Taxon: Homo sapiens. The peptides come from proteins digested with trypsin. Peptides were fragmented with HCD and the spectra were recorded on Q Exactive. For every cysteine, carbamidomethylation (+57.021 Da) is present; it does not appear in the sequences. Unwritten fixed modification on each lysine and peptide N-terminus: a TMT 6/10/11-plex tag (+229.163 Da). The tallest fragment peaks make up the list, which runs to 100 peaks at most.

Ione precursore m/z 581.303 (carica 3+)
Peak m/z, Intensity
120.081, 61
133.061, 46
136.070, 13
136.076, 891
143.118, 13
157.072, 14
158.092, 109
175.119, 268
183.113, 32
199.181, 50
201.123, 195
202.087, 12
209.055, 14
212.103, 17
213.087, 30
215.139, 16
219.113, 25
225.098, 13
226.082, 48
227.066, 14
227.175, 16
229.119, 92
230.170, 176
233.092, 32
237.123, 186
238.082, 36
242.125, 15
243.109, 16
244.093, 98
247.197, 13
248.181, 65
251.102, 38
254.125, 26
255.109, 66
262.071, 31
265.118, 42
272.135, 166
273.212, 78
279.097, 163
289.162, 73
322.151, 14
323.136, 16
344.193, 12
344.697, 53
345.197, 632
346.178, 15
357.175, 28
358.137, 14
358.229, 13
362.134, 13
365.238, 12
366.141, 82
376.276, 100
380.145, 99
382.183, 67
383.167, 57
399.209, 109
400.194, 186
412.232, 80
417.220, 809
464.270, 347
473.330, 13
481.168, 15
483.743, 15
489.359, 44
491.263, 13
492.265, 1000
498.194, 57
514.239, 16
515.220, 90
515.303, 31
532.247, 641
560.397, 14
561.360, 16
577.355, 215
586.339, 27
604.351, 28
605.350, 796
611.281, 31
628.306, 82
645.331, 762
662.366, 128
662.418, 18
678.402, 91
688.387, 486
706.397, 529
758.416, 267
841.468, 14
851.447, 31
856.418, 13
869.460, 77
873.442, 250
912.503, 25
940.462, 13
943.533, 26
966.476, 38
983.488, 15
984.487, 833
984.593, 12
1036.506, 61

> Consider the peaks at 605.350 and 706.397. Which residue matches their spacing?
Observed 101.047, residue mass 101.048, matched to threonine (T).

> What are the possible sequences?
DFLTYDILDQNR - 99%

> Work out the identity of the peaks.
492.27,b2
136.08,Y immonium
984.49,b6
417.22,y3
605.35,b3
645.33,y5
532.25,y4
345.20,b1
706.40,b4
688.39,b4-H2O
464.27,a2
175.12,y1
758.42,y6
873.44,y7
577.36,a3
201.12,DI-CO internal
237.12,TY-CO internal
400.19,y3-NH3
230.17,intact tag
272.14,y2-NH3
279.10,YD internal
158.09,y1-NH3
399.21,y3-H2O
380.15,TYD internal
244.09,DQ internal
229.12,DI internal
678.40,a4
515.22,y4-NH3
628.31,y5-NH3
869.46,b5
289.16,y2
120.08,F immonium
1036.51,y8
199.18,IL-CO internal
265.12,TY internal
966.48,b6-H2O
251.10,YD-CO internal
851.45,b5-H2O
357.18,LDQ internal
243.11,QN internal
227.18,IL internal
514.24,y4-H2O
215.14,LT internal
841.47,a5
358.14,DQN internal
362.13,TYD-H2O internal
856.42,y7-NH3